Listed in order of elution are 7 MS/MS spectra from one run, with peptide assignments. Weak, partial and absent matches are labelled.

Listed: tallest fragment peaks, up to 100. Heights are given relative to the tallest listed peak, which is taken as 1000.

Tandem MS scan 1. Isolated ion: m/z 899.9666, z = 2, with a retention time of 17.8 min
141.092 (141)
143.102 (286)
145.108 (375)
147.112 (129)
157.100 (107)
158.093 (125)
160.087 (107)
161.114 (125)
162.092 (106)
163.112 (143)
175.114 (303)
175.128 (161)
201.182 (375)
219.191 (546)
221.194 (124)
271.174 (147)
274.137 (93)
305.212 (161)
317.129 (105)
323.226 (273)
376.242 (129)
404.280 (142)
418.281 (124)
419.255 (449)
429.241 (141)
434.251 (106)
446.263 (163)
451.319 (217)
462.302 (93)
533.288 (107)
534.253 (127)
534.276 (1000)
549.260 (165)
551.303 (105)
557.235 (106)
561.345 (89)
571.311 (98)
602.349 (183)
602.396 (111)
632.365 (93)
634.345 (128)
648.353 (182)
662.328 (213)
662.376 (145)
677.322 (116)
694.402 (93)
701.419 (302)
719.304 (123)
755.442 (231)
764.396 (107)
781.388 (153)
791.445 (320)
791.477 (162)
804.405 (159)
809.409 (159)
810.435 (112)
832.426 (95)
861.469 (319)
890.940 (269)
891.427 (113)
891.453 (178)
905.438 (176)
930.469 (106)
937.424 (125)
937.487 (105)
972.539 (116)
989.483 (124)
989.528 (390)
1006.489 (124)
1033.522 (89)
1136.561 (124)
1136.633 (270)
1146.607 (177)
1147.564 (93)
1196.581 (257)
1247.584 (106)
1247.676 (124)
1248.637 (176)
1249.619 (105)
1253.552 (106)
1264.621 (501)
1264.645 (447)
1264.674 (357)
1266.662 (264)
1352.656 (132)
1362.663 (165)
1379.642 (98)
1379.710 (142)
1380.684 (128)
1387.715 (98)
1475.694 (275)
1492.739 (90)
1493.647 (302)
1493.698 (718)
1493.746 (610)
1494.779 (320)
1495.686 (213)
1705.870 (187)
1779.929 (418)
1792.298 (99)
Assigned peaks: {"y7": 701.419, "y8 +C[Carbamidomethyl]": 861.469, "y9 +Q": 989.528, "y11 +QF": 1264.645, "b1 +[iTRAQ8plex]-N": 419.255, "b2 +D": 534.276, "b3 +Q": 662.328, "b4 +F": 809.409, "b7 +QC[Carbamidomethyl]V": 1196.581, "b9 +GV": 1352.656, "y1-NH3": 158.093, "y2-NH3": 271.174, "y4-NH3": 429.241, "y12-NH3": 1362.663, "b11-H2O": 1492.739, "b11-NH3": 1493.698, "a3": 634.345, "precursor-NH3(2+)": 890.940, "int(C[Carbamidomethyl]VG)": 317.129, "intact tag": 305.212, "b11-H2O 13C": 1493.746}
First choice: [iTRAQ8plex]-NDQFQC[Carbamidomethyl]VGVSALR via the M+1 peak
Confidence in the match: very strong
Residues whose order the peaks leave open: G8-V9, S10-R13

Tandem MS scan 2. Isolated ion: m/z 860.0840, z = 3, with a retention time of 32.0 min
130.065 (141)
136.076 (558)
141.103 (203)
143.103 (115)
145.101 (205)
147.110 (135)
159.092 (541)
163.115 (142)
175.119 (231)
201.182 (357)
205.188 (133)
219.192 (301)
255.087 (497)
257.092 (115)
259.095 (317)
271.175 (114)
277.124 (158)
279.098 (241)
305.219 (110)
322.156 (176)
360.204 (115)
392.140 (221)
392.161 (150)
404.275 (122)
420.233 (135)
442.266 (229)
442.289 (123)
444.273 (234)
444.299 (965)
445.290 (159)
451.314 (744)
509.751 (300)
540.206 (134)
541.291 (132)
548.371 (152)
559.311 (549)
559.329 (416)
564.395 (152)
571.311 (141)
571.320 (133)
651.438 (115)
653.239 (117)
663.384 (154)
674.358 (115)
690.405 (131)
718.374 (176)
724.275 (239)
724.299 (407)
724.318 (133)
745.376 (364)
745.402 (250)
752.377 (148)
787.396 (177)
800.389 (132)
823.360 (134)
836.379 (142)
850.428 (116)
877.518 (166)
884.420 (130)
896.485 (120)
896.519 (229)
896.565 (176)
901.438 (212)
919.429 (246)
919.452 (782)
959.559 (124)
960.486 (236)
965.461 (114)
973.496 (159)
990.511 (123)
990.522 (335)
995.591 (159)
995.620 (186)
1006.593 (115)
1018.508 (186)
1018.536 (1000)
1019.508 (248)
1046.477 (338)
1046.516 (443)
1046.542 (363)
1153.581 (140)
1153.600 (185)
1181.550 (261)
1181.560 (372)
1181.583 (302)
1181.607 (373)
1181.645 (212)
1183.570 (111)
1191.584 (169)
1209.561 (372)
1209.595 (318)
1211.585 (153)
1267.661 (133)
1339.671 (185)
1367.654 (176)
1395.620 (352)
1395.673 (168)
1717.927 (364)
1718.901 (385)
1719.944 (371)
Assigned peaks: {"y1 +R": 175.119, "y4 +GVI": 444.299, "y5 +N[Deamidated]": 559.311, "y6 +D": 674.358, "y7 +A": 745.376, "y10 +SVD": 1046.516, "y11 +Y": 1209.561, "y12 +W": 1395.673, "b1 +[iTRAQ8plex]-H": 442.266, "b2 +E": 571.311, "b3 +F": 718.374, "b5 +SN": 919.452, "b6 +V": 1018.536, "b7 +Y": 1181.583, "b8 +W": 1367.654, "y2-NH3": 271.175, "y11-H2O": 1191.584, "b4-H2O": 787.396, "b5-H2O": 901.438, "b10-H2O(2+)": 800.389, "a6": 990.522, "a7": 1153.581, "a8": 1339.671, "imm(Y)": 136.076, "imm(W)": 159.092}
First choice: [iTRAQ8plex]-HEFSNVYWYSVDADN[Deamidated]GVIR via the M+2 peak
Confidence in the match: strong
Residues whose order the peaks leave open: S4-N5, S10-D12, G16-I18

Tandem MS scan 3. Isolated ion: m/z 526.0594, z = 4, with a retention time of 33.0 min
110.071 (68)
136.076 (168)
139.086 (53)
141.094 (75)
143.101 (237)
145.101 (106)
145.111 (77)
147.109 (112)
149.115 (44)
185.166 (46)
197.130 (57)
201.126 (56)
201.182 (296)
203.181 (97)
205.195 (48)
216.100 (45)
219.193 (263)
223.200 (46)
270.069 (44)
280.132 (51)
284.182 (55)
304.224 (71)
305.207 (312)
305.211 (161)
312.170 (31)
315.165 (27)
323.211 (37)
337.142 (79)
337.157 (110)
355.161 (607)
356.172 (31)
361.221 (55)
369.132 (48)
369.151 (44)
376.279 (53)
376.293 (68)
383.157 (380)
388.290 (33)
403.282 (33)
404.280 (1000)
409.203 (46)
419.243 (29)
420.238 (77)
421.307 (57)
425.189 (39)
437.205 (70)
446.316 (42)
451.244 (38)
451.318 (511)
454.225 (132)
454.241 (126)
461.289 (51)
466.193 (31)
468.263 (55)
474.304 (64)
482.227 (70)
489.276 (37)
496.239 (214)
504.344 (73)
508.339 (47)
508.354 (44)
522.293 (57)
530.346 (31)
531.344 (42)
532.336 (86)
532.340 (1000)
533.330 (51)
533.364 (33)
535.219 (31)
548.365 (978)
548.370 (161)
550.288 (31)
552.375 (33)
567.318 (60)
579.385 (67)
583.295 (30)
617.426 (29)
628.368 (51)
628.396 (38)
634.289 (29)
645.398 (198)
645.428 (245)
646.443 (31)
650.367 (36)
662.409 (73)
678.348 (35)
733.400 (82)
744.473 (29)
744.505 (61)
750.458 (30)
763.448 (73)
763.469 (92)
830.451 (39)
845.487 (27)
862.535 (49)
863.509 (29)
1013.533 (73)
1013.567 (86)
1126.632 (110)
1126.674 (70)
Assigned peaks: {"y1 +K[iTRAQ8plex]": 451.318, "y2 +P": 548.370, "y3 +N": 662.409, "y4 +T": 763.469, "y5 +V": 862.535, "b1 +[iTRAQ8plex]-V": 404.280, "b2 +Q": 532.340, "b3 +I": 645.428, "b4 +V": 744.505, "b7 +GDD[Dehydrated]": 1013.567, "b8 +L": 1126.632, "y2-NH3": 531.344, "y3-NH3": 645.398, "y5-NH3": 845.487, "b3-NH3": 628.396, "a1": 376.293, "a2": 504.344, "a3": 617.426, "int(VTN)": 315.165, "int(GDD[Dehydrated]L)": 383.157, "intact tag": 305.211}
First choice: [iTRAQ8plex]-VQIVGDD[Dehydrated]LLVTNPK[iTRAQ8plex]
Confidence in the match: weak
Could also be: [iTRAQ8plex]-VQIVGD[Dehydrated]DLLVTNPK[iTRAQ8plex] [weak]
Positional isomers that this scan does not fully resolve.

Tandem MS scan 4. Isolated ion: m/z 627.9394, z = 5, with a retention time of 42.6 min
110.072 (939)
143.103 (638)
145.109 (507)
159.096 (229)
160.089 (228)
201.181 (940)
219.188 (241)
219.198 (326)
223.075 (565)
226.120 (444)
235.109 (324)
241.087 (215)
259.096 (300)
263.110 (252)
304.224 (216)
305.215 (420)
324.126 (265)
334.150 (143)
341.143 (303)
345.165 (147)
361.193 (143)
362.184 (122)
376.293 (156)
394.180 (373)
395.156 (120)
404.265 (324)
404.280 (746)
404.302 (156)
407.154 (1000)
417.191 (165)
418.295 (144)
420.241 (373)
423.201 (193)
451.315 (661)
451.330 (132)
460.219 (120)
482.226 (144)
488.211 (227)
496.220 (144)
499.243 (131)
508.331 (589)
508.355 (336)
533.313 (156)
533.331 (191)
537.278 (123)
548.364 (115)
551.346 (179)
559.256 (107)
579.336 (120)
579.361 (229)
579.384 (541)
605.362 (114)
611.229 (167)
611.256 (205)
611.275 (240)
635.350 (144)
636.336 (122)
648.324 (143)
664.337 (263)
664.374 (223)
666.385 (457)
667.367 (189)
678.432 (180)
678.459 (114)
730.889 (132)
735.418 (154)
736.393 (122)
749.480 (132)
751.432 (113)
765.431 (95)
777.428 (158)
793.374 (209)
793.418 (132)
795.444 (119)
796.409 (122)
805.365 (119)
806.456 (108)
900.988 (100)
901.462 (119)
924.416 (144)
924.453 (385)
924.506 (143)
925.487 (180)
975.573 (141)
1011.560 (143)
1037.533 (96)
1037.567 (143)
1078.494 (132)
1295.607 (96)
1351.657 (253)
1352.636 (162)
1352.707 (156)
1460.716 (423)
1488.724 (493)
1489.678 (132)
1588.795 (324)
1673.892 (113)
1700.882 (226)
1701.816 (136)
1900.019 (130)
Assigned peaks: {"y1 +K[iTRAQ8plex]": 451.315, "y2 +G": 508.331, "y3 +A": 579.384, "y4 +V": 678.432, "y5 +A": 749.480, "y7 +N[Deamidated]F": 1011.560, "b1 +[iTRAQ8plex]-V": 404.280, "b2 +F": 551.346, "b3 +D": 666.385, "b5 +EE": 924.453, "b6 +L": 1037.533, "b9 +QEG": 1351.657, "b10 +H": 1488.724, "b12 +VL": 1700.882, "b2-H2O": 533.331, "a1": 376.293, "a10": 1460.716, "int(EGH)": 324.126, "int(PQN[Deamidated])": 341.143, "int(PQN[Deamidated]F)": 488.211, "imm(H)": 110.072}
First choice: [iTRAQ8plex]-VFDEELQEGHVLVVPQN[Deamidated]FAVAGK[iTRAQ8plex] via the M+1 peak
Confidence in the match: moderate
Could also be: [iTRAQ8plex]-VFDEELQEGHVLVVPQ[Deamidated]N[Deamidated]FAVAGK[iTRAQ8plex] [very weak]
Either deamidation, or the instrument picked a heavier isotope.

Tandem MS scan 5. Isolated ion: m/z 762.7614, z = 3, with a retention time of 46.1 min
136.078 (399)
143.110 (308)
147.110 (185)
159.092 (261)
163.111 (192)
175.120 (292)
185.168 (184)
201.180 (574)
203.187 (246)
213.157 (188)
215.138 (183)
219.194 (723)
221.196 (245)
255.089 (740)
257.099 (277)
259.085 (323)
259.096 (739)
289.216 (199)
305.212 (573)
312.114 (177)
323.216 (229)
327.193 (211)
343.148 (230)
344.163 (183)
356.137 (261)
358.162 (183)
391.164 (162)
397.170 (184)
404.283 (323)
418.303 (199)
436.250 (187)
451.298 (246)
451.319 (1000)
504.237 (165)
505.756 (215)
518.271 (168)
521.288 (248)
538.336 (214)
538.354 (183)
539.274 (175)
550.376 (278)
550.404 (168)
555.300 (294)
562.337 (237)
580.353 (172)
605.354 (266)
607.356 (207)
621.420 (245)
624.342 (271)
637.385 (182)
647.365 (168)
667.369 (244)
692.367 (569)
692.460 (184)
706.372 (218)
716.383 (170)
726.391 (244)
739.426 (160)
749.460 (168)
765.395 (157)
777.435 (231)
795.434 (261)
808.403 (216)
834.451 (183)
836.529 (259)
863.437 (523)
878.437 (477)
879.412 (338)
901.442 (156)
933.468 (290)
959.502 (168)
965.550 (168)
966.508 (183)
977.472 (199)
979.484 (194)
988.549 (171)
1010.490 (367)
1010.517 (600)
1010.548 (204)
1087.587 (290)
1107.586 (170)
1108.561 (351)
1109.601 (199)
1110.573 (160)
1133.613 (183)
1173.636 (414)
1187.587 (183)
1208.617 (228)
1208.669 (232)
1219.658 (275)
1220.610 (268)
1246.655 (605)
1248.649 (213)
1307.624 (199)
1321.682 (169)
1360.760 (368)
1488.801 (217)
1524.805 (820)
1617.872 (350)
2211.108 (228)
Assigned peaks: {"y1 +K[iTRAQ8plex]": 451.319, "y2 +V": 550.376, "y3 +A": 621.420, "y4 +A": 692.460, "y6 +SG": 836.529, "y7 +E": 965.550, "b2 +[iTRAQ8plex]-N[Deamidated]T": 521.288, "b5 +NDI": 863.437, "b6 +F": 1010.517, "b8 +VV": 1208.669, "y9-H2O(2+)": 580.353, "intact tag": 305.212}
First choice: [iTRAQ8plex]-N[Deamidated]TNDIFVVLESGAAVK[iTRAQ8plex]
Confidence in the match: strong
Precursor error: -4.6 ppm | Residues whose order the peaks leave open: N1-T2, N3-I5, S11-G12

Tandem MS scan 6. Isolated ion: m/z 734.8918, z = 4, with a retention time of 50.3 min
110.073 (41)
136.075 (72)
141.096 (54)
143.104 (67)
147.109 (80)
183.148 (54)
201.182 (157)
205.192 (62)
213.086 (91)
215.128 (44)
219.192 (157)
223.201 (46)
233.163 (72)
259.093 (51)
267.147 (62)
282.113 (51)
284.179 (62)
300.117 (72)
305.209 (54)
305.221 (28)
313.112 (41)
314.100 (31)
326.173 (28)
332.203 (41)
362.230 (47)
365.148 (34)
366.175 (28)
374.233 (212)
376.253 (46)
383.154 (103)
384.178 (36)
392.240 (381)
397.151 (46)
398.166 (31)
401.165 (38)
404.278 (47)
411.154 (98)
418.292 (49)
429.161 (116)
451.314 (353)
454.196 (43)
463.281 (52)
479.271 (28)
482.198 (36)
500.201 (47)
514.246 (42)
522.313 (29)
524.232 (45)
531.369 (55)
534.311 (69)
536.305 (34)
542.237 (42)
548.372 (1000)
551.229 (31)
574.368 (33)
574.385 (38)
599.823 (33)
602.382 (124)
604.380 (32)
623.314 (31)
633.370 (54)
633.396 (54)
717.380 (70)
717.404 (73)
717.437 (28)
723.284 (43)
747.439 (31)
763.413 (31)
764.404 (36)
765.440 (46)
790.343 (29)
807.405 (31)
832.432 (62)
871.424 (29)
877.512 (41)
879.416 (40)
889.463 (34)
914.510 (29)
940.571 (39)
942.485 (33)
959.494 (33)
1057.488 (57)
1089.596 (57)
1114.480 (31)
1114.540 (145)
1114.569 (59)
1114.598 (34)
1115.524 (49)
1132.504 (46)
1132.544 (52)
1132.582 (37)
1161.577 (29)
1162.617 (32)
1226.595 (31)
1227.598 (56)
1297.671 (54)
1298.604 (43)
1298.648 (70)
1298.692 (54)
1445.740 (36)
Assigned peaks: {"y1 +K[iTRAQ8plex]": 451.314, "y2 +P": 548.372, "y5 +SEI": 877.512, "y7 +PD": 1089.596, "b1 +[iTRAQ8plex]-S": 392.240, "b3 +PI": 602.382, "b4 +D": 717.404, "b7 +N[Ammonia-loss]GA": 942.485, "b8 +D": 1057.488, "b9 +G": 1114.540, "b10 +I": 1227.598, "b11 +A": 1298.648, "b12 +F": 1445.740, "y7-H2O(2+)": 536.305, "a3": 574.385, "int(PDS)": 300.117, "int(IDN[Ammonia-loss]G)": 383.154, "int(PDSE)": 429.161, "intact tag": 305.209}
First choice: [iTRAQ8plex]-SPIDN[Ammonia-loss]GADGIAFFIAAPDSEIPK[iTRAQ8plex]
Confidence in the match: moderate

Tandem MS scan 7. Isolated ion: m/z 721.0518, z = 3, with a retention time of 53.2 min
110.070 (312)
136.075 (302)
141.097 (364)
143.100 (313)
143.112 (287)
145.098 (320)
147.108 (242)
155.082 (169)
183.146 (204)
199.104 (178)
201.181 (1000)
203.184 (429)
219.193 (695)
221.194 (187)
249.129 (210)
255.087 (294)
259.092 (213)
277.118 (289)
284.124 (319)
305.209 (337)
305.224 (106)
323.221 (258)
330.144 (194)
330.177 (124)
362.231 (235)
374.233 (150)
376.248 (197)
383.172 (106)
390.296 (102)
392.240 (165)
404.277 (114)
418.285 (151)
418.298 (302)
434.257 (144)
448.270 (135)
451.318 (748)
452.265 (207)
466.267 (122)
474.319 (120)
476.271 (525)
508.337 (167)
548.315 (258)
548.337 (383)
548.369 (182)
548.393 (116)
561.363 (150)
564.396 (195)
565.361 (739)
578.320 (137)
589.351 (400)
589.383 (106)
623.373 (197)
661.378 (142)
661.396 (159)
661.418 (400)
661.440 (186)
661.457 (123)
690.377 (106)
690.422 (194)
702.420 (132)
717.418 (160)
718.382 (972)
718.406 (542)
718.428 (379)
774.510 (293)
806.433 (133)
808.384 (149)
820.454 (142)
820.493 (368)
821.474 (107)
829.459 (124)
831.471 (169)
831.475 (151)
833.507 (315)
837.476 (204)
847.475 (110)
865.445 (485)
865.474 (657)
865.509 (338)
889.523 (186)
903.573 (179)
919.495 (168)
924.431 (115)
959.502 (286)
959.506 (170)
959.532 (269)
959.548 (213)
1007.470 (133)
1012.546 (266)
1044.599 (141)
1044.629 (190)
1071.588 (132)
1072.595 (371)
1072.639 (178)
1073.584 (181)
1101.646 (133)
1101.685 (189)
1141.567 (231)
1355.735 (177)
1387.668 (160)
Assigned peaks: {"y1 +K[iTRAQ8plex]": 451.318, "y2 +D[Dehydrated]": 548.337, "y3 +L": 661.418, "y4 +L": 774.510, "y5 +D": 889.523, "b1 +[iTRAQ8plex]-G": 362.231, "b2 +N": 476.271, "b3 +L": 589.351, "b4 +E": 718.406, "b5 +F": 865.474, "b6 +F": 1012.546, "b7 +E": 1141.567, "b9 +MD": 1387.668, "b5-H2O": 847.475, "a3": 561.363, "a5": 837.476}
First choice: [iTRAQ8plex]-GNLEFFEMDLLD[Dehydrated]K[iTRAQ8plex]
Confidence in the match: strong
Precursor error: -2.3 ppm | Residues whose order the peaks leave open: none

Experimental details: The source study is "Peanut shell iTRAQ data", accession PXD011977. Species of origin: Arachis hypogaea. Sample details: run type: fraction series; material: shell; extract: high-pH reversed-phase peptide fraction; itraq channels: mixed treatment conditions. Protease: trypsin. The experiment used TripleTOF 5600 as its mass spectrometer.